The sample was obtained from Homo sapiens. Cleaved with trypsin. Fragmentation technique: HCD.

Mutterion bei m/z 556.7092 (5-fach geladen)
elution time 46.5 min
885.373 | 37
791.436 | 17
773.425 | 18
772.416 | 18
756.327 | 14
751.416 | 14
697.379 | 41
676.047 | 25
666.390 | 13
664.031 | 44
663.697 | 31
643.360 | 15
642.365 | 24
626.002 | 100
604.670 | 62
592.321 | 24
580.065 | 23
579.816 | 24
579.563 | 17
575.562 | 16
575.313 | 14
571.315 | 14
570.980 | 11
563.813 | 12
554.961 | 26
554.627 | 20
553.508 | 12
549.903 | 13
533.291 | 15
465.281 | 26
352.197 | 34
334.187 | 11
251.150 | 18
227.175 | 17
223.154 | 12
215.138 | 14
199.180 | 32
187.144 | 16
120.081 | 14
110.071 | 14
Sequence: LTHLPQTLTIHLM[+15.9949]RFSIRNSQTR 90%
PTMs: oxidation on M13
Chemical formula: C121H203N39O34S
Calculated monoisotopic mass: 2778.5075 Da
Error: +0.7 ppm
Matched intensity: 54%
Bond coverage: 8 of 22
Protein match: Ubl carboxyl-terminal hydrolase 18 (USP18, Q9UMW8)
Location: 245-267
Protein's organism: Homo sapiens
Precursor neutral mass: 2778.510 Da
Stretches of unproven order: L1-T2, P5-Q6, H11-R23
Ions assigned: 110.071 (Imm-H), 120.081 (Imm-F), 187.144 (a2), 215.138 (b2), 223.154 (int. HL-CO), 251.150 (int. HL), 334.187 (b3-H2O), 352.197 (b3), 465.281 (b4), 554.627 (y13+++), 554.961 (y13+++ iso1), 592.321 (y14+++), 626.002 (y15+++), 663.697 (y16+++), 664.031 (y16+++ iso1), 697.379 (y17+++), 772.416 (y19+++), 773.425 (b7-H2O), 791.436 (b7)